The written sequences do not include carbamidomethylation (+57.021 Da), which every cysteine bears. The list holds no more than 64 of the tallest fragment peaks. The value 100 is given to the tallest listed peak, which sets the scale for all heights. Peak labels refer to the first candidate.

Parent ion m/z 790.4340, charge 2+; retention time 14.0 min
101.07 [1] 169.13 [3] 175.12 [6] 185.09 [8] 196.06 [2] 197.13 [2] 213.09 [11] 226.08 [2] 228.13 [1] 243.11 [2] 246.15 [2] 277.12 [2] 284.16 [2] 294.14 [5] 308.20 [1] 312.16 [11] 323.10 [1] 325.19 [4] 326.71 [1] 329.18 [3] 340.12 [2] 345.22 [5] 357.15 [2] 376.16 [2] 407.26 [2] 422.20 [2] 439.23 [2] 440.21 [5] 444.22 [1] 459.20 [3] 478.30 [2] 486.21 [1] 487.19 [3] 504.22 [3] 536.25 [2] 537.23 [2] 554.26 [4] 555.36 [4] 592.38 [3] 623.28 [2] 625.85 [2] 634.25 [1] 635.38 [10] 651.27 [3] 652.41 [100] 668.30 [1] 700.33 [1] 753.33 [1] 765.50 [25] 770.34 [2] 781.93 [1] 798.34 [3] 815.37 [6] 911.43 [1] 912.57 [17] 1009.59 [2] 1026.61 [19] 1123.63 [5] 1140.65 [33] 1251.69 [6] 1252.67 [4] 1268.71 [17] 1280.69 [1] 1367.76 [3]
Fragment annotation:
ion	m/z
y1	175.12
y2	246.15
y3	345.22
y5	555.36
y6	652.41
y7	765.50
y8	912.57
y9	1026.61
y10	1140.65
y11	1268.71
y12	1367.76
b2	213.09
b3	312.16
b4	440.21
b5	554.26
b6	668.30
b7	815.37
y6-NH3	635.38
y9-NH3	1009.59
y10-NH3	1123.63
y11-NH3	1251.69
b3-H2O	294.14
b4-H2O	422.20
b5-H2O	536.25
b5-NH3	537.23
b6-NH3	651.27
b7-NH3	798.34
b8-NH3	911.43
a2	185.09
a3	284.16
prec-NH3²⁺	781.93
int. PV-CO	169.13
int. PV	197.13
int. VQ	228.13
int. QN	243.11
int. IPP	308.20
int. PVQ	325.19
int. QNN	357.15
int. NNF	376.16
int. PPIV	407.26
int. PVQN	439.23
int. PPIVA	478.30
int. QNNF	504.22
immonium Q	101.07
Possible peptides:
#1 DPVQNNFIPPIVAR	0.99
Modifications: none; Monoisotopic mass: 1578.8518 Da; Mass error: +1.0 ppm; Matched intensity: 89%; Precursor neutral mass: 1578.853 Da; Residues whose order the peaks leave open: D1-P2, P10-I11

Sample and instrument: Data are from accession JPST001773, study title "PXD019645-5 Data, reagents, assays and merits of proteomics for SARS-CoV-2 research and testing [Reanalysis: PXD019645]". The proteins had been digested by trypsin. The peptides were measured on Orbitrap Fusion Lumos.